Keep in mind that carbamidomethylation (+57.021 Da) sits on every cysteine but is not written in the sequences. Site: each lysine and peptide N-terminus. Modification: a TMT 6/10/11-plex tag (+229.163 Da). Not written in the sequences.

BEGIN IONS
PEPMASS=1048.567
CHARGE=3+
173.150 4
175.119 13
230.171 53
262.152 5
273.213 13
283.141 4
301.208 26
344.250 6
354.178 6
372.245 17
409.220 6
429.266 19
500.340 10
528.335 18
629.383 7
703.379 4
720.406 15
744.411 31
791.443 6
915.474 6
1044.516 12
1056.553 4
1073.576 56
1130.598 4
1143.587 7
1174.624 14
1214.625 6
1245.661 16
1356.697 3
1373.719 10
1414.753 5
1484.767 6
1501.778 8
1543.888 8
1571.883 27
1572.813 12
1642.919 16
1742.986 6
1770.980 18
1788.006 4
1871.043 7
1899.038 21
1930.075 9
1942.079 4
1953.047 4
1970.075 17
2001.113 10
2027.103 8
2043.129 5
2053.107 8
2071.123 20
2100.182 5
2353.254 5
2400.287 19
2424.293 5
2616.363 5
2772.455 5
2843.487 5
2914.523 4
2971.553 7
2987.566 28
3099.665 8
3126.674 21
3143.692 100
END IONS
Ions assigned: 175.119 = y1 +R | 262.152 = y2 +S | 409.220 = y3 +F | 720.406 = y6 +PTI | 791.443 = y7 +A | 1073.576 = y11 | 1174.624 = y12 +T | 1245.661 = y13 +A | 1373.719 = y14 +Q | 1501.778 = y15 +Q | 1572.813 = y16 +A | 1930.075 = y17 +K | 2001.113 = y18 +A | 2100.182 = y19 +V | 2400.287 = y22 +GNE | 2616.363 = y24 +TD | 2772.455 = y26 +GV | 2843.487 = y27 +A | 301.208 = b1 +A | 372.245 = b2 +A | 429.266 = b3 +G | 528.335 = b4 +V | 629.383 = b5 +T | 744.411 = b6 +D | 915.474 = b8 +GN | 1044.516 = b9 +E | 1143.587 = b10 +V | 1214.625 = b11 +A | 1571.883 = b12 +K | 1642.919 = b13 +A | 1770.980 = b14 +Q | 1899.038 = b15 +Q | 1970.075 = b16 +A | 2071.123 = b17 +T | 2353.254 = b21 | 2424.293 = b22 +A | 703.379 = y6-NH3 | 1056.553 = y11-NH3 | 1356.697 = y14-NH3 | 1953.047 = b16-NH3 | 2053.107 = b17-H2O | 273.213 = a1 | 344.250 = a2 | 500.340 = a4 | 1543.888 = a12 | 1742.986 = a14 | 1871.043 = a15 | 1942.079 = a16 | 2043.129 = a17 | 3143.692 = parent | 283.141 = int PGGA | 354.178 = int PGGAA | 230.171 = intact tag
Candidate: AAGVTDGNEVAKAQQATPGGAAPTIFSR
Match confidence: 0.99
PTMs: only the fixed ones; Chemical formula: C130[13C]8H225N37[15N]2O44; Calculated monoisotopic mass: 3142.6777 Da; Explained intensity: 88%; Backbone bonds with an ion: 21 of 27; Species: Homo sapiens; Specificity: one end was not made by the enzyme

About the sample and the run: The biological source of the sample is Homo sapiens. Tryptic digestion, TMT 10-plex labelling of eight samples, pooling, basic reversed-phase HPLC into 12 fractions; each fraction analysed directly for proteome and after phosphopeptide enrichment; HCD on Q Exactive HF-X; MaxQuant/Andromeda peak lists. Sample conditions: strain: iPSC line with NKX2-1 GFP and SFTPC tdTomato reporters; material: iPSC-derived alveolar epithelial type 2 cells; genotype: doxycycline-inducible KRAS G12D in AAVS1; extract: whole proteome; tmt mix: doxycycline vs vehicle. Proteolytic enzyme: trypsin. Acquired on Q Exactive HF-X. These are deconvoluted peaks, so an ion of higher charge, the precursor included, can appear at its 1+ m/z.